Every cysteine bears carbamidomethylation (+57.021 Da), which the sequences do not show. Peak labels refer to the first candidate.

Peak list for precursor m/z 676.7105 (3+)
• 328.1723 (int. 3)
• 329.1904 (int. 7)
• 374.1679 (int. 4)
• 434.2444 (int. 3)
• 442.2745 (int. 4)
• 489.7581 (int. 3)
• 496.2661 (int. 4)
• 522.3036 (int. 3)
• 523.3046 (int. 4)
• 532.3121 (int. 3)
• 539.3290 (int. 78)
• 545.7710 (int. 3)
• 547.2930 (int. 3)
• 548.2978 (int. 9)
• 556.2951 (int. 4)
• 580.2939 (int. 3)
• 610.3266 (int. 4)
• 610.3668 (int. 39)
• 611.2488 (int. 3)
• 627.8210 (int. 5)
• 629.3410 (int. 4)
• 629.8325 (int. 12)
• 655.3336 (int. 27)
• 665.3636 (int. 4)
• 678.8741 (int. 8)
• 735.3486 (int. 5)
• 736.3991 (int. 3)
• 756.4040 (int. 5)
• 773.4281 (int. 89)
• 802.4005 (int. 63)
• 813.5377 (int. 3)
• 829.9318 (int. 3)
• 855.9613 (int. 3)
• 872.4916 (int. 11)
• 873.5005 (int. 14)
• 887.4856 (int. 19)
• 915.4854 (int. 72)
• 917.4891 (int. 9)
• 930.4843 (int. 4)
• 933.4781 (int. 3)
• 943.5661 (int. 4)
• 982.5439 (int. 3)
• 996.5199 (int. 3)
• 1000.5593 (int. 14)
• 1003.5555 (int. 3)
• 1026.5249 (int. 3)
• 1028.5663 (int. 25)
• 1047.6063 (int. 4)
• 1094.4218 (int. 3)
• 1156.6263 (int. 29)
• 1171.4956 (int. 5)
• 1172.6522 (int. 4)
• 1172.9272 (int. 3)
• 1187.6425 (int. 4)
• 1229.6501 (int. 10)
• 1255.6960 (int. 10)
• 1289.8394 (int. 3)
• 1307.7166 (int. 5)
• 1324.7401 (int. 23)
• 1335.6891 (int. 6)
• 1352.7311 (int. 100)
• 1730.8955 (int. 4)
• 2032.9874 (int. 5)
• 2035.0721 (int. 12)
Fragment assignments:
mz,ion
329.1904,y3 +PGR
442.2745,y4 +L
539.3290,y5 +P
610.3668,y6 +A
773.4281,y7 +Y
872.4916,y8 +V
1000.5593,y9 +Q
655.3336,b6
328.1723,b6^2+
802.4005,b7 +F
915.4854,b8 +L
1028.5663,b9 +L
1156.6263,b10 +Q
1255.6960,b11 +V
522.3036,y5-17
756.4040,y7-17
736.3991,b13-18^2+
887.4856,a8
Best hit: CGRPLAFLLQVYAPLPGR
Est. probability: 0.99
Runners-up: -
Theoretical neutral mass: 2027.1139 Da
Mass error: -2.1 ppm
Backbone bonds with an ion: 10 of 17
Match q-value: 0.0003
Residues the ladder does not order: C1-A6, P16-R18

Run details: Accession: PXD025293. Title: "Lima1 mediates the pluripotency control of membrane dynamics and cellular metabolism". The sample material stems from Mus musculus. Proximity-biotinylated lysates (1 mg) digested with LysC/trypsin; biotinylated peptides enriched with anti-biotin antibody beads; C18 Stage tips; nanoElute C18 90 min gradient; timsTOF Pro positive mode PASEF. Protein digestion was performed with trypsin. MS/MS acquired on timsTOF Pro. Where isotope peaks gave a fragment's charge, it was converted to its singly charged m/z.